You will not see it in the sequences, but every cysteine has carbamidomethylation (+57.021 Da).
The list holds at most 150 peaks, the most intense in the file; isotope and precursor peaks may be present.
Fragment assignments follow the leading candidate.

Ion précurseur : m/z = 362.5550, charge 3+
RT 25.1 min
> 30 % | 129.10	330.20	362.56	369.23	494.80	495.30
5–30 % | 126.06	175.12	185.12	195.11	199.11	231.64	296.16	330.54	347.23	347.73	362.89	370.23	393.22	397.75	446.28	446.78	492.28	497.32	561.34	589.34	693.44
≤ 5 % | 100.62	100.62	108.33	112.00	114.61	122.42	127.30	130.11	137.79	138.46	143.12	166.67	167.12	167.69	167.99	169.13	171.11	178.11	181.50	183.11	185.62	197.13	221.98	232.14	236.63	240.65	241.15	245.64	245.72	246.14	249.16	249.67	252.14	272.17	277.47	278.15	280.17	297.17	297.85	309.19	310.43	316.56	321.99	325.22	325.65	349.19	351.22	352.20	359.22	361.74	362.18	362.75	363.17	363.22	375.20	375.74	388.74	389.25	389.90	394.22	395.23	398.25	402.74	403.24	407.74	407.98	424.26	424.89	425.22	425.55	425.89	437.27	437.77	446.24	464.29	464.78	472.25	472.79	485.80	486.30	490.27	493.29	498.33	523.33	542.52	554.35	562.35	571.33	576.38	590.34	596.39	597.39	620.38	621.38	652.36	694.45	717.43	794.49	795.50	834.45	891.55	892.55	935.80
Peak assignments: 167.12 -> a(2), 169.13 -> int(PV-CO), 171.11 -> int(PT-CO), 175.12 -> y(1), 185.12 -> y(3)²⁺, 185.62 -> y(3)²⁺ 13C, 195.11 -> b(2), 197.13 -> int(PV), 199.11 -> int(PT), 240.65 -> y(4)-NH3²⁺, 241.15 -> y(4)-NH3²⁺ 13C, 249.16 -> y(4)²⁺, 249.67 -> y(4)²⁺ 13C, 272.17 -> y(2), 278.15 -> int(PPT-H2O), 296.16 -> int(PPT), 297.17 -> int(PPT) 13C, 297.85 -> y(8)³⁺, 325.22 -> int(PVK), 330.20 -> y(9)³⁺, 330.54 -> y(9)³⁺ 13C, 347.23 -> y(6)²⁺, 347.73 -> y(6)²⁺ 13C, 351.22 -> y(3)-H2O, 352.20 -> y(3)-NH3, 359.22 -> b(7)²⁺, 362.56 -> p³⁺, 362.89 -> p³⁺ 13C, 369.23 -> y(3), 370.23 -> y(3) 13C, 375.20 -> b(4)-H2O, 388.74 -> y(7)-H2O²⁺, 389.25 -> y(7)-H2O²⁺ 13C, 393.22 -> b(4), 394.22 -> b(4) 13C, 395.23 -> int(PTPV), 397.75 -> y(7)²⁺, 398.25 -> y(7)²⁺ 13C, 407.74 -> b(8)²⁺, 437.27 -> y(8)-H2O²⁺, 437.77 -> y(8)-H2O²⁺ 13C, 446.28 -> y(8)²⁺, 446.78 -> y(8)²⁺ 13C, 472.25 -> b(5)-H2O, 485.80 -> y(9)-H2O²⁺, 486.30 -> y(9)-H2O²⁺ 13C, 490.27 -> b(5), 492.28 -> int(PPTPV), 493.29 -> int(PPTPV) 13C, 494.80 -> y(9)²⁺, 495.30 -> y(9)²⁺ 13C, 497.32 -> y(4), 498.33 -> y(4) 13C, 561.34 -> a(6), 562.35 -> a(6) 13C, 571.33 -> b(6)-H2O, 589.34 -> b(6), 590.34 -> b(6) 13C, 596.39 -> y(5), 597.39 -> y(5) 13C, 620.38 -> int(PPTPVK), 621.38 -> int(PPTPVK) 13C, 693.44 -> y(6), 694.45 -> y(6) 13C, 717.43 -> b(7), 794.49 -> y(7), 795.50 -> y(7) 13C, 891.55 -> y(8), 892.55 -> y(8) 13C
Suggested sequence: PPPTPVKPPR
Chance of being right: 0.99
Formula: C51H84N14O12 | Mass error: +3.5 ppm | Explained intensity: 84% | Cleavages seen: 9 of 9 | Protein match: Caveolae-associated protein 3 (CAVIN3, Q969G5) | Protein positions: 202-211

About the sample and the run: organism=Homo sapiens. Recorded for this sample: clinical group: histologically normal; time: adult; material: heart; extract: basic reversed-phase peptide fractionation; method: basic reversed-phase fractionation, LTQ Orbitrap Velos; fraction: 18. Method used for fragmentation: HCD.